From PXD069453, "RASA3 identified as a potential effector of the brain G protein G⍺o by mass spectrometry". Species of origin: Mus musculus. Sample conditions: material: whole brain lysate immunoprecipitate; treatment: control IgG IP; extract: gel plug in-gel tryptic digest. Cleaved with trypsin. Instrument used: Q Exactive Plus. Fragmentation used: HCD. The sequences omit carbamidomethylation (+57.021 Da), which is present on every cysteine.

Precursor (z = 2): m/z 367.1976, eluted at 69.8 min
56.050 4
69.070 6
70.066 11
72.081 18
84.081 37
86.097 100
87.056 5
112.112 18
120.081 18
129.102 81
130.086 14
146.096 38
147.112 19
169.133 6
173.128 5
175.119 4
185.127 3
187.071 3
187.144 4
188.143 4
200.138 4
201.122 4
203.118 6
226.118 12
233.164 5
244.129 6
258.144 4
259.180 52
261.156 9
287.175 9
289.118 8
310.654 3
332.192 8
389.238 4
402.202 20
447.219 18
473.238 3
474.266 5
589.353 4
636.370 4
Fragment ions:
- K-NH3 immonium, 84.08
- L/I immonium, 86.10
- N immonium, 87.06
- y1-H2O, 129.10
- y1-NH3, 130.09
- y1, 147.11
- a2, 173.13
- b2, 201.12
- y2-NH3, 244.13
- y2, 261.16
- a3, 287.18
- y3, 332.19
- b4, 402.20
- b5, 473.24
Call: SINSANK
Match confidence: probable
PTMs: none
Chemical formula: C29H52N10O12
Calculated mass: 732.3766 Da
Precursor mass error: +5.5 ppm
Share of listed intensity explained: 55%
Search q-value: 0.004
Protein: Low-density lipoprotein receptor-related protein 4 (Lrp4, Q8VI56)
Residues: 662-668
Protein's organism: Mus musculus